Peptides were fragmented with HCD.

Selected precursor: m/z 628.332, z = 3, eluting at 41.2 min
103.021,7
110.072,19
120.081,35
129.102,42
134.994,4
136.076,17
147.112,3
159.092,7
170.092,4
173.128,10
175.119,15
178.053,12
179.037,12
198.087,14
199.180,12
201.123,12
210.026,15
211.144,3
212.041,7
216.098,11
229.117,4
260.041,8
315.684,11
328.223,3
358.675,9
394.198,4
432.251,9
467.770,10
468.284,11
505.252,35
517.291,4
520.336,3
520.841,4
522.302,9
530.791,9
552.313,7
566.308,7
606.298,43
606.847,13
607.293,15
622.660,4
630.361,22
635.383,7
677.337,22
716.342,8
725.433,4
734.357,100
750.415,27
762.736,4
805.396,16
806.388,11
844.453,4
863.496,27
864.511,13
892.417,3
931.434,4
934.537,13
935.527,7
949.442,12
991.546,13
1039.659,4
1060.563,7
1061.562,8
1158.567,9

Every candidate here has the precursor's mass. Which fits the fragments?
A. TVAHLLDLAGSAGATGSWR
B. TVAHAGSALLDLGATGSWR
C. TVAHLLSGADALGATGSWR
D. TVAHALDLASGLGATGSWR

A, peptide TVAHLLDLAGSAGATGSWR. b and y ions matched to peaks: 17 for A, 6 for B, 8 for C and 6 for D.

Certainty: secure, 99%
Ions assigned:
734.36  y7
606.30  y5
505.25  y4
863.50  b8
750.42  b7
677.34  y6
110.07  imm(H)
805.40  y8
175.12  y1
198.09  internal AGS-H2O
934.54  b9
991.55  b10
949.44  y10
201.12  b2
216.10  internal AGS
173.13  a2
467.77  b9++
522.30  b5
432.25  b8++
530.79  b11-H2O++
358.68  y7-H2O++
1061.56  b11-H2O M+1
716.34  y7-H2O
635.38  b6
566.31  b12-H2O++
1060.56  b11-H2O
159.09  imm(W)
394.20  y8-H2O++
622.66  prec-NH3+++
931.43  y10-H2O
229.12  internal LD
892.42  y9